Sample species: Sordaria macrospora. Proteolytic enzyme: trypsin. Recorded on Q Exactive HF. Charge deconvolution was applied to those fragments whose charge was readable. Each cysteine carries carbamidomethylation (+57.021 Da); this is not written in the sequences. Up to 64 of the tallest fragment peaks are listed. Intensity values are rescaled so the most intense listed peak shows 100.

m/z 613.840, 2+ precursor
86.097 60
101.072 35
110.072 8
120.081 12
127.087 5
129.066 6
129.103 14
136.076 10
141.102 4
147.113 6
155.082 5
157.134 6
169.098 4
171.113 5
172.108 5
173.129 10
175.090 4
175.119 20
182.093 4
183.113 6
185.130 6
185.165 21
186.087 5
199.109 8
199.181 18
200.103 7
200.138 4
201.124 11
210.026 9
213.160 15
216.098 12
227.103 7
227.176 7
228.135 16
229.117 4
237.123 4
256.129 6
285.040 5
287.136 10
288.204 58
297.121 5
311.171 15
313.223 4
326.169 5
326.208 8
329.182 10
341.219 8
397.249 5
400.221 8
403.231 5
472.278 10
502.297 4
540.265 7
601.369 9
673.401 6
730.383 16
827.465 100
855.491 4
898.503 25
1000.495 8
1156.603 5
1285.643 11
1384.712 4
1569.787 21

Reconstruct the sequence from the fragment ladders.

A precursor at m/z 613.840 with charge 2+ means a neutral mass of 1225.665 Da.

y ladder as read from the C-terminus, with water plus a proton (19.018) as the base:
y1 175.119: +156.101 = R
y2 288.204: +113.085 = L/I
y3 403.231: +115.027 = D
y4 502.297: +99.066 = V
y5 601.369: +99.072 = V
y7 827.465: +226.096 = maybe E + P; order not shown
y8 898.503: +71.038 = A
Step from the last y ion to MH+: 328.17 = unidentified residues

In the b series, reading runs from the N-terminus and begins at a proton (1.007):
b2 201.124: +200.117 = maybe L/I + S, or T + V; order not shown
b3 329.182: +128.058 = Q
b4 400.221: +71.039 = A

Reading, N- to C-terminus: (200.117 Da)QA(226.096 Da)VVDLR (unresolved stretches are given as masses). Mass does not tell L from I, so L stands for either.

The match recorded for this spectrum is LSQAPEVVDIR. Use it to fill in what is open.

Gap 200.117 -> LS (200.116)
Gap 226.096 -> PE (226.095)
Its calculated mass is 1225.667 Da, and the precursor gives 1225.665.

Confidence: 0.99
Assignments: 86.097: immonium L/I; 101.072: immonium Q; 141.102: internal AP-CO; 169.098: internal AP; 172.108: internal QA-CO; 173.129: a2; 175.119: y1; 183.113: b2-H2O; 199.109: internal PE-CO; 200.103: internal QA; 201.124: b2; 216.098: internal SQ; 227.103: internal PE; 229.117: internal EV; 287.136: internal SQA; 288.204: y2; 311.171: b3-H2O; 329.182: b3; 400.221: b4; 403.231: y3; 502.297: y4; 540.265: internal PEVVD; 601.369: y5; 827.465: y7; 898.503: y8